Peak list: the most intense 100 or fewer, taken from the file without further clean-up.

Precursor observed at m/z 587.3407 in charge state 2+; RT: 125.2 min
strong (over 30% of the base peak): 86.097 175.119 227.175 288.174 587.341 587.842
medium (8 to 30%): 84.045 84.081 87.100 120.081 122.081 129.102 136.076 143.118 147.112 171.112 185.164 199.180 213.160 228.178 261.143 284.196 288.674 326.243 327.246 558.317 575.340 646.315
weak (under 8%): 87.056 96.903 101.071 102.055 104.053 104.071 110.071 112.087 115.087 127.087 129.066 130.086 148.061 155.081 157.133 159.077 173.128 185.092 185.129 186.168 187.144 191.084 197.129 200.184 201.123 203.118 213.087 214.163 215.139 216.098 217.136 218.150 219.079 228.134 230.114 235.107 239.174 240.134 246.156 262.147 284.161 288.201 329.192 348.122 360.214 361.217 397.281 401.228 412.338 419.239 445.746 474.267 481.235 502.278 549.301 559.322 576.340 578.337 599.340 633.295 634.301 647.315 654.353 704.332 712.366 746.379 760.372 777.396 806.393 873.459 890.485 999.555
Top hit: GLLLSDPFRR, probability 0.98
PTMs: none | Precursor mass error: +0.2 ppm | Share of listed intensity explained: 44% | Observed mass: 1172.667 Da | Order not shown by the fragments: G1-L2, S5-D6, P7-R9
Labelled peaks:
immonium L/I	86.097
immonium L/I+i	87.100
immonium R-17	112.087
immonium F	120.081
a2	143.118
b2	171.112
y1	175.119
b3	284.196
b4	397.281
internal-PFR	401.228
y7^2	445.746
y4-17	558.317
y4-17+i	559.322
y4	575.340
y4+i	576.340
parent-18^2	578.337
parent^2	587.341
parent^2+i	587.842
b6	599.340
y6-17	760.372
y6	777.396
y7-17	873.459
y7	890.485
b9	999.555

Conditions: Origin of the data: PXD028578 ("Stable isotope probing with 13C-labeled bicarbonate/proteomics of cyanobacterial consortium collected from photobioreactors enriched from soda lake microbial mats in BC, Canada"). Cell pellets lysed in SDT buffer with bead beating and heating; FASP tryptic digestion; nanoLC on 50 cm PepMap C18 column, 260 min gradient, Q Exactive Plus Orbitrap; 13C/12C of peptides by Calis-p. The sample: organism: cyanobacterial consortium (Candidatus Phormidium alkaliphilum with heterotrophic bacteria); material: cell pellet; treatment: 13C-bicarbonate (2% 13C); setting: stirred photobioreactor, 16:8 h light:dark. The protein sample was treated with trypsin for digestion. The fragments were produced by HCD.